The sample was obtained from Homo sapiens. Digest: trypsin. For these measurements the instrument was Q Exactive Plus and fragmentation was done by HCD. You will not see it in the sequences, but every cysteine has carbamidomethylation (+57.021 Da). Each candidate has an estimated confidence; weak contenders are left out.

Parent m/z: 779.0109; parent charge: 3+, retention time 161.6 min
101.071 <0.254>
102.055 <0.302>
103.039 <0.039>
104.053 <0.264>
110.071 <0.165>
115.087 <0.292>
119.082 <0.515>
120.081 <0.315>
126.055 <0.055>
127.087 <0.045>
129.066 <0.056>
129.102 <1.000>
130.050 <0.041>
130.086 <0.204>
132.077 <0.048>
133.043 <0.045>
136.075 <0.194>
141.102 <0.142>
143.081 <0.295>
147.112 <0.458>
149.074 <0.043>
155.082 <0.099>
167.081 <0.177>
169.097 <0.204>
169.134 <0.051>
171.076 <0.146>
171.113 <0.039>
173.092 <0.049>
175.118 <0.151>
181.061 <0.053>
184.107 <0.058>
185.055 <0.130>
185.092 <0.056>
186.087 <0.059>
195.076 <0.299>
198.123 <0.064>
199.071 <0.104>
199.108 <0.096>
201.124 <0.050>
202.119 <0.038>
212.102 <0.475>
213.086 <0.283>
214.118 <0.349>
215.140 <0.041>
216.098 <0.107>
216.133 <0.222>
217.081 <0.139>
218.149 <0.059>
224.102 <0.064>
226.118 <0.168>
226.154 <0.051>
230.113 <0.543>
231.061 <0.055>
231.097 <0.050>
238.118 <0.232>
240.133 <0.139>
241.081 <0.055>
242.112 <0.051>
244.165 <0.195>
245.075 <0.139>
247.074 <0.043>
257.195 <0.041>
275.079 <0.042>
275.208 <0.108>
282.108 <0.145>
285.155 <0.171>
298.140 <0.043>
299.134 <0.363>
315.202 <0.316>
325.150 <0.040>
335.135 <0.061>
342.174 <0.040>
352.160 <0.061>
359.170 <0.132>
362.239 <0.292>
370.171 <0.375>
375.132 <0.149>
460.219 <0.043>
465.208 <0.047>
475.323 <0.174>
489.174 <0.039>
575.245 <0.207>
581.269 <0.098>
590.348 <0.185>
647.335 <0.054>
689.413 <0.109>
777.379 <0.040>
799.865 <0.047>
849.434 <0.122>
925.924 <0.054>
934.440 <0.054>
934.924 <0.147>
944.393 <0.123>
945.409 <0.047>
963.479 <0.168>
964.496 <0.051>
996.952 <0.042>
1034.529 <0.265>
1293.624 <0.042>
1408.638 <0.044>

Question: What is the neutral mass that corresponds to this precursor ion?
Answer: 2334.011 Da [(m/z − 1.00728) × 3].

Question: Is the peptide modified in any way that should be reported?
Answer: Modified: yes (phosphorylation on S3).

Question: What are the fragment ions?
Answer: 147.112: y1+, 275.208: y2+, 362.239: y3+, 475.323: y4+, 590.348: y5+, 689.413: y6+, 963.479: y8+, 1034.529: y9+, 1293.624: y11+, 1408.638: y12+, 934.440: y16++, 230.113: b2+, 129.102: y1-H2O+, 130.086: y1-NH3+, 257.195: y2-H2O+, 925.924: y16-NH3++, 212.102: b2-H2O+, 213.086: b2-NH3+, 299.134: b3-H3PO4+, 370.171: b4-H3PO4+, 581.269: b6-H3PO4+, 202.119: a2+, 359.170: internal-PNF, 375.132: internal-DMQ, 460.219: internal-PNFT, 489.174: internal-NCVD, 575.245: internal-PNFTD, 101.071: imm Q, 104.053: imm M, 120.081: imm F, 133.043: imm C(cam)

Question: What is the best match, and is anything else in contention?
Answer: TQS(ph)APNFTDMQANCVDISKK, 95%

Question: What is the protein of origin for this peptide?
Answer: Oxysterol-binding protein-related protein 6 (OSBPL6, Q9BZF3), residues 288 to 307.